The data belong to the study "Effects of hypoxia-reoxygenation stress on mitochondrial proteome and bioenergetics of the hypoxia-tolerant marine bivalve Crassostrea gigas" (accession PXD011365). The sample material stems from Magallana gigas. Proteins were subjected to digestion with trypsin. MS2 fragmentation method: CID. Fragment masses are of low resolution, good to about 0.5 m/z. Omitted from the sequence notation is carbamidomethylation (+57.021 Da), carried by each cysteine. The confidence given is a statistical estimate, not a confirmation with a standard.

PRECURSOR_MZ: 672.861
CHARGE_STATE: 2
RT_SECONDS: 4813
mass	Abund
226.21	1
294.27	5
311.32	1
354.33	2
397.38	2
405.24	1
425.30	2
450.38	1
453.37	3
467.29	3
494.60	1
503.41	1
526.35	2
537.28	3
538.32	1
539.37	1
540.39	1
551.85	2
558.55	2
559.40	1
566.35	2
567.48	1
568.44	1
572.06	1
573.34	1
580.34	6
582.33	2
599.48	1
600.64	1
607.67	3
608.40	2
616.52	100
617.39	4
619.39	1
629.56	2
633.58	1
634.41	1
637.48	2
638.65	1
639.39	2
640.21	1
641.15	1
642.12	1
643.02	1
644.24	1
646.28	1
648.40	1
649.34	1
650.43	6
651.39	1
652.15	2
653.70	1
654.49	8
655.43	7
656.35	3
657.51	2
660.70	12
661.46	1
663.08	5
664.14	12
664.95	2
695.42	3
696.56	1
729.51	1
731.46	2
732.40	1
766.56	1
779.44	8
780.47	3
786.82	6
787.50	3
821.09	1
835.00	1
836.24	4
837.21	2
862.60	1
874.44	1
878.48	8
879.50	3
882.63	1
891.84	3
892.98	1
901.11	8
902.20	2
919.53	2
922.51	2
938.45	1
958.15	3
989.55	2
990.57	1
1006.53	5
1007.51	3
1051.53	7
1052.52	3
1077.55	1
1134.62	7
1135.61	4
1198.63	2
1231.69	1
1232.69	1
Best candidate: IPGAQVEINEFK (confidence 99%)
Mods: none | Explained intensity: 53% | Taxon: Magallana gigas | Stretches of unproven order: G3-A4, N9-E10, F11-K12
Interpreted peaks:
294.27: y2
467.29: b5
537.28: y4
538.32: y4 13C
566.35: b6
567.48: b6 13C
616.52: y11 2+
650.43: y5
651.39: y5 13C
664.14: p-H2O 2+
695.42: b7
696.56: b7 13C
779.44: y6
878.48: y7
879.50: y7 13C
989.55: y8-NH3
990.57: y8-NH3 13C
1006.53: y8
1007.51: y8 13C
1051.53: b10
1052.52: b10 13C
1134.62: y10
1135.61: y10 13C